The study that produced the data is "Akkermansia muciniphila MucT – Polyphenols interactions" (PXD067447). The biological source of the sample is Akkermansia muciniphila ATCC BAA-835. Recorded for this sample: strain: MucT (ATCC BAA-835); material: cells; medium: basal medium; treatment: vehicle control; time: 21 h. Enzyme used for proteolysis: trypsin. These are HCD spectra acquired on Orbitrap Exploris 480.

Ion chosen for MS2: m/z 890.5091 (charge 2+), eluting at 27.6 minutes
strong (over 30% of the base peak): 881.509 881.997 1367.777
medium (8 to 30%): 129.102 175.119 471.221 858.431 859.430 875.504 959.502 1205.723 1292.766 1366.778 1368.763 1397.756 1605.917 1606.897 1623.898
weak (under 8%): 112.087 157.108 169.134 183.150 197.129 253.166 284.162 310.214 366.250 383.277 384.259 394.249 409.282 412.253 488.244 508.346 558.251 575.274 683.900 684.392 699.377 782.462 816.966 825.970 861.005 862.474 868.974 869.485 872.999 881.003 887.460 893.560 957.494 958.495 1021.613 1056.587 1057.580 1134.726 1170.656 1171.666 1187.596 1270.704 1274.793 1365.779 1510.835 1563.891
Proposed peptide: RLLPIGGSVQIASPSER
Assignment confidence: 0.99
Elemental formula: C77H134N24O24
Precursor mass error: +1.9 ppm
Share of listed intensity explained: 52%
Bonds covered: 9 of 16
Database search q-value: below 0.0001
Taxon: Akkermansia muciniphila
Labelled peaks:
881.997 → parent-NH3²⁺
881.509 → parent-H2O²⁺
175.119 → y1
1292.766 → b13
471.221 → y4-NH3
1397.756 → y14
1605.917 → b16
1205.723 → b12
1606.897 → y16-NH3
1623.898 → y16
383.277 → b3
1021.613 → b10
1187.596 → y12
558.251 → y5-NH3
699.377 → y14²⁺
157.108 → y1-H2O
1510.835 → y15
488.244 → y4
575.274 → y5
887.460 → y8
366.250 → b3-NH3
893.560 → b9
112.087 → imm. R-NH3
253.166 → b2-NH3
Probable co-eluting peptide: KSPVPVLVVPVTREEQ (2+), giving b4 412.253, y7 858.431, y8 957.494, y12 1365.779